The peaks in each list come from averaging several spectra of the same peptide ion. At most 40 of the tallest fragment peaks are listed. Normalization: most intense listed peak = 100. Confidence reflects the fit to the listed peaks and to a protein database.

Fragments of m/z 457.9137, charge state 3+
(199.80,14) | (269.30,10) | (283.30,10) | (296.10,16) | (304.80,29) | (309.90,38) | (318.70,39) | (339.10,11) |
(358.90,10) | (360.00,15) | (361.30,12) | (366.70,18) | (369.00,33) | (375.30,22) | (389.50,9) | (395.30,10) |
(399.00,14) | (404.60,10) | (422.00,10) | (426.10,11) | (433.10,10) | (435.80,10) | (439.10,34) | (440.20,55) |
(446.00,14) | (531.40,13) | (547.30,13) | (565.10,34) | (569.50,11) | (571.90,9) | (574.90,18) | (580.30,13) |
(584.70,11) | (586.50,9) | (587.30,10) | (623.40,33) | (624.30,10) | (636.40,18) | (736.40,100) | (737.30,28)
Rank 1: EHANLALDTLFK
P(correct): 90%
Molecular formula: C62H98N16O19
Intensity explained: 50%
Species: Schizosaccharomyces pombe
Peak labels:
736.40 → y6
318.70 → b6++
309.90 → b6-H2O++ or a3
565.10 → b5
369.00 → y6++
623.40 → y5
737.30 → y6 M+1
375.30 → b7++
636.40 → b6
547.30 → b5-H2O
624.30 → y5 M+1
404.60 → y7++
283.30 → b5++
433.10 → b8++

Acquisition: The sample was prepared from Schizosaccharomyces pombe. Ions fragmented via CID. Fragment tolerance: 0.5 m/z.